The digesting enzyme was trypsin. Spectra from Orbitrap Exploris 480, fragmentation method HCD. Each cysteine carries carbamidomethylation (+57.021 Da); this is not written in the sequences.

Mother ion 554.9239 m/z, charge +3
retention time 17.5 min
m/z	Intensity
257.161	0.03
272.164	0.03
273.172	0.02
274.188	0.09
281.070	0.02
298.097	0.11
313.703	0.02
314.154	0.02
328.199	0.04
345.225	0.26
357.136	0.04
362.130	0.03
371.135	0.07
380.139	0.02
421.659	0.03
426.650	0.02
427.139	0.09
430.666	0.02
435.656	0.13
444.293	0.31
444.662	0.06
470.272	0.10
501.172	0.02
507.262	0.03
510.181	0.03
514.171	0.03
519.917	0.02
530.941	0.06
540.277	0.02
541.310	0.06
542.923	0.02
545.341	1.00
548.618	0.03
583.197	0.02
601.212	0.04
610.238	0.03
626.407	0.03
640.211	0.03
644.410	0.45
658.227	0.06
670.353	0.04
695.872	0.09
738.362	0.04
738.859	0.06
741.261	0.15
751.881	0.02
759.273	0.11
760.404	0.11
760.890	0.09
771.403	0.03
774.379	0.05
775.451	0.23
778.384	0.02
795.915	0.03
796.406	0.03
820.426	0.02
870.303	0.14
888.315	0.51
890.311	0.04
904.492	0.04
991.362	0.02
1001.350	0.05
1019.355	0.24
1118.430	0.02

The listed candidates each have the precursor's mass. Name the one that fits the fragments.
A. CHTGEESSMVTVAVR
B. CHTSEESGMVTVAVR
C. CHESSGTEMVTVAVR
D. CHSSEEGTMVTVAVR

C, that is, CHESSGTEMVTVAVR.

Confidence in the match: confident, 99%
Peak labels: 274.188 (y2); 345.225 (y3); 444.293 (y4); 545.341 (y5); 273.172 (y5 2+); 644.410 (y6); 775.451 (y7); 904.492 (y8); 298.097 (b2); 427.139 (b3); 514.171 (b4); 658.227 (b6); 759.273 (b7); 380.139 (b7 2+); 888.315 (b8); 444.662 (b8 2+); 1019.355 (b9); 510.181 (b9 2+); 1118.430 (b10); 610.238 (b11 2+); 257.161 (y2-NH3); 328.199 (y3-NH3); 313.703 (y6-H2O 2+); 583.197 (b5-H2O); 640.211 (b6-H2O); 741.261 (b7-H2O); 371.135 (b7-H2O 2+); 870.303 (b8-H2O); 435.656 (b8-H2O 2+); 1001.350 (b9-H2O); 501.172 (b9-H2O 2+); 991.362 (a9)